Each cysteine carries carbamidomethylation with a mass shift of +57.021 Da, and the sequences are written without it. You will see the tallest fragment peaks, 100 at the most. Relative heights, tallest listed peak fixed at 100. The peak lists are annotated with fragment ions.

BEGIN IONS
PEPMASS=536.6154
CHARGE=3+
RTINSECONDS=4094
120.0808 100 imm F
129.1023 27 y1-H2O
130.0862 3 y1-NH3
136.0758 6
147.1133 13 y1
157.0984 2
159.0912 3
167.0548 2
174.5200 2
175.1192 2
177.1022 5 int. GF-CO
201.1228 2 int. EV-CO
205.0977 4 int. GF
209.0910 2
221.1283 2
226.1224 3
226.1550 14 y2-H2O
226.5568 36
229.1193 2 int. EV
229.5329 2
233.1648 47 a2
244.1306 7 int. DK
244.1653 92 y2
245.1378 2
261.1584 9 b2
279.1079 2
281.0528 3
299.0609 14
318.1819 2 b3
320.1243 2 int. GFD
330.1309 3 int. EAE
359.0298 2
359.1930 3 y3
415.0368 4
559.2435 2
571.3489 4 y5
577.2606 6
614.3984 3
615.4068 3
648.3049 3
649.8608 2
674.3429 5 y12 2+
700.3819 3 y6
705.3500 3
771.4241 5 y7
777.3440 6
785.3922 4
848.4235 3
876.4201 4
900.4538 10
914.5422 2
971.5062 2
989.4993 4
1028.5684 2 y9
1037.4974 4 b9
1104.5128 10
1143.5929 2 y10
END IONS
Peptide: FLGFDKEAEVLDPK, 99%
Modified residues: none; Elemental formula: C75H114N16O23; Share of listed intensity explained: 70%; Backbone bonds with an ion: 10 of 13; Measured neutral mass: 1606.824 Da; Order taken from the database: F1-L2, K6-E7, V10-L11

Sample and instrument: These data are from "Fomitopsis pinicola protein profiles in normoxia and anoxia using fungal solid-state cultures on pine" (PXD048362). Material from Fomitopsis pinicola was analysed. Enzyme used for proteolysis: trypsin. Spectrometer: Orbitrap Exploris 480.